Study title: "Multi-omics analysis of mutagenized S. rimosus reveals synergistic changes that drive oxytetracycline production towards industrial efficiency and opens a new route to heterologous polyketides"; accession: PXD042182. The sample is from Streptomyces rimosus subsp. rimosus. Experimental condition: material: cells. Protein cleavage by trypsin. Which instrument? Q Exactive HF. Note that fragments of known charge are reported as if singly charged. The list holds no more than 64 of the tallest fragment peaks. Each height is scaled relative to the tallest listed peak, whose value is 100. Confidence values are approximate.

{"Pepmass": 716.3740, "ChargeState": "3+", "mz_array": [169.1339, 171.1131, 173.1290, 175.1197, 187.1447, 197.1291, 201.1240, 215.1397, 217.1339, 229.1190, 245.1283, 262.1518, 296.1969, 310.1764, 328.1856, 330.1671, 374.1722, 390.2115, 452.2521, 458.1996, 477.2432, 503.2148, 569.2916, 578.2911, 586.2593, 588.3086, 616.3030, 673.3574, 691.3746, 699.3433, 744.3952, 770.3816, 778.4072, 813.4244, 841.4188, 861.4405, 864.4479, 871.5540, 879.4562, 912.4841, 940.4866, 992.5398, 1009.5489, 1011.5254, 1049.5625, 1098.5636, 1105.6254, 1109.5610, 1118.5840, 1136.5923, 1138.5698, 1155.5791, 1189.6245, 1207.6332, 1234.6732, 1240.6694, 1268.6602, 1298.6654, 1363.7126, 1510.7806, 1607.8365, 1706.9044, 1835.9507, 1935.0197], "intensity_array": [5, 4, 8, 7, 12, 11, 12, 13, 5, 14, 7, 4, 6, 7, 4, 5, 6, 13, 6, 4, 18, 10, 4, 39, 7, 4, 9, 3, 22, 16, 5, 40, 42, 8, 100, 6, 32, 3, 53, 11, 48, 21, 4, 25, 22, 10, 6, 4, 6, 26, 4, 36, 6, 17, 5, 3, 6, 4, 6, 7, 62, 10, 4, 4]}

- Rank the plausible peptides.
  DRADQLAAVASGLTSLTSGASR
Probability: 99%

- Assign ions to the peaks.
  171.1131: internal-AV
173.1290: internal-SL-CO
175.1197: y1
187.1447: internal-LT-CO
197.1291: internal-LT-H2O
201.1240: internal-SL
215.1397: internal-LT
245.1283: y2-NH3
262.1518: y2
390.2115: y4
458.1996: b4
477.2432: y5
569.2916: b12-H2O++
578.2911: y6
586.2593: b5
691.3746: y7
699.3433: b6
770.3816: b7
778.4072: y8
813.4244: a8
841.4188: b8
861.4405: y9-H2O
879.4562: y9
940.4866: b9
992.5398: y10
1011.5254: b10
1049.5625: y11
1098.5636: b11
1118.5840: y12-H2O
1136.5923: y12
1155.5791: b12
1189.6245: y13-H2O
1207.6332: y13
1240.6694: a13
1268.6602: b13

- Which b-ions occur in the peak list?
  b4, b5, b6, b7, b8, b9, b10, b11, b12 and b13.

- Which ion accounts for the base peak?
  The ion at m/z 841.4188 is b8, corresponding to the first 8 residues (DRADQLAA), charge 1+.

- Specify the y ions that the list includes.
  y1, y2, y4, y5, y6, y7, y8, y9, y10, y11, y12 and y13.

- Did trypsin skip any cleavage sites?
  Count: 1. Location: after R2.